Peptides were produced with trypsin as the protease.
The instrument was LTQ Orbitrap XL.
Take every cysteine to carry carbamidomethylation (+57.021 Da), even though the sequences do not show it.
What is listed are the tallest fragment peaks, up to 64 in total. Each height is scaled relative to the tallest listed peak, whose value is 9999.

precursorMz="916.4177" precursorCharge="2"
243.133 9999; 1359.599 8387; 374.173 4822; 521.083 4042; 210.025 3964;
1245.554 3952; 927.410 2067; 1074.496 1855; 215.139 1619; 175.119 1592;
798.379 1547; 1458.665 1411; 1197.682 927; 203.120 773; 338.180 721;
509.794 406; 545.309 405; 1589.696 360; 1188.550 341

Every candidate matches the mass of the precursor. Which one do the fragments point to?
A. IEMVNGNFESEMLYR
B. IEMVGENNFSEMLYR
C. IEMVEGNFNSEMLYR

The answer is A, IEMVNGNFESEMLYR.

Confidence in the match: very strong
What each peak is: 243.133 is b2 | 1359.599 is y11 | 374.173 is b3 | 1245.554 is y10 | 927.410 is y7 | 1074.496 is y8 | 215.139 is a2 | 175.119 is y1 | 798.379 is y6 | 1458.665 is y12 | 338.180 is y2 | 1589.696 is y13